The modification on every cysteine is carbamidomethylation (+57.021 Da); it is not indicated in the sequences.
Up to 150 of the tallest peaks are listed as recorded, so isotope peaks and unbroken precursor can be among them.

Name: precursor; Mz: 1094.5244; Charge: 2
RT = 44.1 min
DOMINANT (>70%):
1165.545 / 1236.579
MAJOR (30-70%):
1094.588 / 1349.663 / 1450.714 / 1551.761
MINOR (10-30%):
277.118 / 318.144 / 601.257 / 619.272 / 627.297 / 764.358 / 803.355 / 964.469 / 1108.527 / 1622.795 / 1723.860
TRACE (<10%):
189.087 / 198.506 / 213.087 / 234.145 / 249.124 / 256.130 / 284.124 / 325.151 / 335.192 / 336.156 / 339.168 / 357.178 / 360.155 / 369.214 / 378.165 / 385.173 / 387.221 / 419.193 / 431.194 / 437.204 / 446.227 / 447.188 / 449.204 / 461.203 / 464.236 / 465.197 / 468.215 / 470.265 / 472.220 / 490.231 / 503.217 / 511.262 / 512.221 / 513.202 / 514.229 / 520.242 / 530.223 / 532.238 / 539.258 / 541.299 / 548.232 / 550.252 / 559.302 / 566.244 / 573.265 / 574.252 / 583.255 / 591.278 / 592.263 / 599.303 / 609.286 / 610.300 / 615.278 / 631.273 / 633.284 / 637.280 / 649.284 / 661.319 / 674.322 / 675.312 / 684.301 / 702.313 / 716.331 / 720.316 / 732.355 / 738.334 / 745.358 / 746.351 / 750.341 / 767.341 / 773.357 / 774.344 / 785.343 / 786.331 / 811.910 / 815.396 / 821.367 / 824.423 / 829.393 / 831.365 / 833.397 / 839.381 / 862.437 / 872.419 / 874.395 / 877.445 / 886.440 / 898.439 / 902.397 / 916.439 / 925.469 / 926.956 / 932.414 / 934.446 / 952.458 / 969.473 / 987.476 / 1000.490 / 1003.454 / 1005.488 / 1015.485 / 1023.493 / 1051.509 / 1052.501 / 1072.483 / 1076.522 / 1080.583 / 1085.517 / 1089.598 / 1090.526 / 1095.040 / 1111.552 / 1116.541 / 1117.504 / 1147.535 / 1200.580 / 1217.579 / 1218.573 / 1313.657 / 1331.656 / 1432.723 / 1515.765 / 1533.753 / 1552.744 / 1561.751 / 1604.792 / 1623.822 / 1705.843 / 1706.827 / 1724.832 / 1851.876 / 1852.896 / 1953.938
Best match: STFETATTLAGGSSLHYETSK
Estimated probability: 0.99
Molecular formula: C94H146N24O36
Calculated monoisotopic mass: 2187.0332 Da
Precursor error: +0.5 ppm
Share of listed intensity explained: 71%
Cleavages seen: 18 of 20
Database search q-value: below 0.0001
Protein match: Autophagy-related protein 27 (SMACR_07783, A0A8S8ZI10)
Organism: Sordaria macrospora
Observed mass: 2187.034 Da
Residues whose order the peaks leave open: S1-T2, S20-K21
Fragment annotation:
- b2, 189.087
- y2, 234.145
- TF internal, 249.124
- FE internal, 277.118
- b3-H2O, 318.144
- y3, 335.192
- b3, 336.156
- TFE-H2O internal, 360.155
- TFE internal, 378.165
- ATTL internal, 387.221
- a4, 437.204
- y4-H2O, 446.227
- b4-H2O, 447.188
- FETA internal, 449.204
- y4, 464.236
- b4, 465.197
- b5-H2O, 548.232
- b5, 566.244
- y5-H2O, 609.286
- b6-H2O, 619.272
- y5, 627.297
- b6, 637.280
- b7-H2O, 720.316
- b7, 738.334
- y6-H2O, 746.351
- y6, 764.358
- y16(2+), 811.910
- b8-H2O, 821.367
- b8, 839.381
- y17(2+), 862.437
- y7, 877.445
- y18(2+), 926.956
- b9-H2O, 934.446
- b9, 952.458
- y8, 964.469
- y19(2+), 1000.490
- b10-H2O, 1005.488
- b10, 1023.493
- y9, 1051.509
- p-H2O(2+), 1085.517
- y10-H2O, 1090.526
- y10, 1108.527
- y11-H2O, 1147.535
- y11, 1165.545
- y12-H2O, 1218.573
- y12, 1236.579
- y13-H2O, 1331.656
- y13, 1349.663
- y14-H2O, 1432.723
- y14, 1450.714
- y15-H2O, 1533.753
- y15, 1551.761
- b16, 1561.751
- y16-H2O, 1604.792
- y16, 1622.795
- y17-H2O, 1705.843
- y17, 1723.860
- b17, 1724.832
- y18, 1852.896

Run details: The origin of the sample is Sordaria macrospora. The sample: strain: R19027 (wild type); genotype: wild type; genome: PRJNA391581; material: mycelium; time: 7 days; medium: BMM liquid medium; method: trypsin digestion, pH 8. The digest was prepared with trypsin.